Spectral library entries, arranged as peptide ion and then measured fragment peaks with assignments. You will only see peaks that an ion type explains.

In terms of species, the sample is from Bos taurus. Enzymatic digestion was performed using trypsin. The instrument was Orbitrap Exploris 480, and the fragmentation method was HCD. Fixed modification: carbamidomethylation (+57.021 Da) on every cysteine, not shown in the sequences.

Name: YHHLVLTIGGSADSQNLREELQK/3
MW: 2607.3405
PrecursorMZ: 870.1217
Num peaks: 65
110.07 40 immonium H
129.10 25 y1-H2O
130.09 15 y1-NH3
136.08 7 immonium Y
147.11 27 y1
185.16 9 internal LV-CO
187.14 11 internal LT-CO
213.16 10 internal LV
215.14 9 internal LT
223.16 25 internal HL-CO
228.13 5 internal NL
242.15 5 internal LQ
251.15 40 internal HL
257.16 11 y2-H2O
258.14 18 y2-NH3
273.13 16 a2
275.12 7 internal HH
275.17 10 y2
296.20 5 internal VLT-H2O
301.13 100 b2
314.21 6 internal VLT
350.22 19 internal HLV
388.26 9 y3
420.18 21 b3-H2O
427.29 5 internal LVLT
432.74 6 b7^2+
438.19 69 b3
463.30 10 internal HLVL
523.28 6 a4
551.27 25 b4
622.35 5 a5
622.83 20 y10^2+
650.34 28 b5
715.86 4 y12^2+
763.43 14 b6
770.08 21 y21^3+
787.89 9 y14^2+
802.44 8 y6
815.76 9 y22^3+
816.40 37 y15^2+
846.46 13 b7-H2O
872.94 20 y16^2+
923.47 34 y17^2+
959.55 7 b8-H2O
971.50 10 y18-NH3^2+
980.01 39 y18^2+
1021.03 7 y19-NH3^2+
1029.55 54 y19^2+
1077.58 5 y20-NH3^2+
1086.09 33 y20^2+
1111.06 5 b20^2+
1111.55 10 b20^2+ 13C
1145.61 6 y21-H2O^2+
1146.10 11 y21-NH3^2+
1154.62 43 y21^2+
1167.60 5 b21^2+
1231.63 5 b22^2+
1359.69 14 y11
1430.73 8 y12
1517.76 6 y13
1574.77 8 y14
1631.80 36 y15
1744.89 9 y16
1845.93 6 y17
1959.02 5 y18
Probability: 0.99

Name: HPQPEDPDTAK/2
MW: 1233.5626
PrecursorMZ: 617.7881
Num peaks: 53
110.07 75 immonium H
129.10 30 y1-H2O
130.09 21 y1-NH3
145.10 2 internal TA-CO
147.11 35 y1
173.09 2 internal TA
198.12 16 internal PQ-CO
200.14 5 y2-H2O
213.09 11 internal DP
217.11 3 b2-H2O
218.15 19 y2
226.12 48 internal PQ
235.12 65 b2
296.12 8 internal PDT-H2O
301.19 2 y3-H2O
314.13 9 internal PDT
319.20 30 y3
328.11 3 internal DPD
342.13 13 internal PED
345.17 67 b3-H2O
363.18 12 b3
385.17 8 internal PDTA
434.22 5 y4
436.70 6 y8^2+
449.69 2 b8-H2O^2+
470.19 3 internal QPED
491.73 6 y9-H2O^2+
500.21 3 b9-H2O^2+
513.27 10 y5-H2O
531.28 100 y5
540.74 4 y10-NH3^2+
549.26 7 y10^2+
554.21 9 internal PEDPD
567.24 14 internal PQPED
589.27 3 b5
608.78 29 prec-H2O^2+
646.30 9 y6
655.26 4 internal PEDPDT
686.29 33 b6-H2O
704.30 32 b6
775.35 4 y7
854.39 7 y8-H2O
872.40 97 y8
898.37 12 b8-H2O
916.38 11 b8
982.45 6 y9-H2O
983.43 15 y9-NH3
999.42 7 b9-H2O
1017.42 4 b9
1060.47 3 a10
1070.45 5 b10-H2O
1088.46 5 b10
1097.51 19 y10
Probability: 0.99

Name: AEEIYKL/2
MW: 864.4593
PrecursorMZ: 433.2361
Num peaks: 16
132.10 14 y1
136.08 43 immonium Y
173.09 100 a2
201.09 47 b2
243.17 7 y2-NH3
260.20 49 y2
330.13 14 b3
354.17 3 internal EEI-H2O
372.17 3 internal EEI
405.25 2 y3-H2O
423.26 29 y3
536.35 7 y4
647.38 7 y5-H2O
665.39 15 y5
776.42 4 y6-H2O
794.43 3 y6
Probability: 0.99

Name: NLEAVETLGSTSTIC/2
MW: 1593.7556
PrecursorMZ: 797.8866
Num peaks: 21
133.04 18 immonium C(cam)
179.05 100 y1
200.14 32 a2
211.11 4 b2-NH3
228.13 38 b2
292.13 26 y2
314.17 3 internal LEA
357.18 23 b3
359.19 4 internal TLGS
393.18 5 y3
411.19 5 b4-NH3
428.21 26 b4
499.29 4 a5
527.28 11 b5
656.32 7 b6
739.36 8 b7-H2O
757.37 7 b7
852.44 7 b8-H2O
870.45 5 b8
927.48 5 b9
996.50 5 b10-H2O
Probability: 0.99